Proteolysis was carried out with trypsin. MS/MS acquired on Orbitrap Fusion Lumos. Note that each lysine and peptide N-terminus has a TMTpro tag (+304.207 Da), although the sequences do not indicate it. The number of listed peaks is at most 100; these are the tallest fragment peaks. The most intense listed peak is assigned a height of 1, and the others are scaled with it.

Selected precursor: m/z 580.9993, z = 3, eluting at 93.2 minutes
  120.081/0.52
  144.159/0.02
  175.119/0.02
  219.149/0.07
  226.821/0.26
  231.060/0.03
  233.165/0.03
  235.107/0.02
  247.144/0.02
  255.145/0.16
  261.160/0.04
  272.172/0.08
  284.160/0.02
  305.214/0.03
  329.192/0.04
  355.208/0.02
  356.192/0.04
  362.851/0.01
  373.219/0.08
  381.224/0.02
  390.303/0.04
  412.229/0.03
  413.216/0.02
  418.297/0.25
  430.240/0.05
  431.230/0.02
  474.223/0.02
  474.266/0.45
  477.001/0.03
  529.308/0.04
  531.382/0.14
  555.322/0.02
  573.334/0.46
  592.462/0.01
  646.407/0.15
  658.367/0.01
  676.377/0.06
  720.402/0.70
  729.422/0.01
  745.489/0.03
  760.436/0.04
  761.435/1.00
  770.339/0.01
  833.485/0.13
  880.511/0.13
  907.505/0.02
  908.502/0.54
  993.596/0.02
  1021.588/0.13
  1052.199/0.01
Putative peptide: LIDDFLFVTTPR
ID confidence: 99%
Formula: C76[13C]7H130N16[15N]2O22
Calculated monoisotopic mass: 1739.9783 Da
Explained intensity: 87%
Bond coverage: 11 of 11
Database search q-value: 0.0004
Precursor neutral mass: 1739.976 Da
Order not fixed by the main ion series: none
Annotation: 175.119 = y1 | 272.172 = y2 | 373.219 = y3 | 474.266 = y4 | 573.334 = y5 | 720.402 = y6 | 833.485 = y7 | 418.297 = b1 | 531.382 = b2 | 646.407 = b3 | 761.435 = b4 | 908.502 = b5 | 1021.588 = b6 | 255.145 = y2-17 | 355.208 = y3-18 | 356.192 = y3-17 | 555.322 = y5-18 | 390.303 = a1 | 880.511 = a5 | 993.596 = a6 | 219.149 = int. FV-28 | 231.060 = int. DD | 233.165 = int. FL-28 | 247.144 = int. FV | 261.160 = int. FL | 120.081 = immonium F | 305.214 = cleaved tag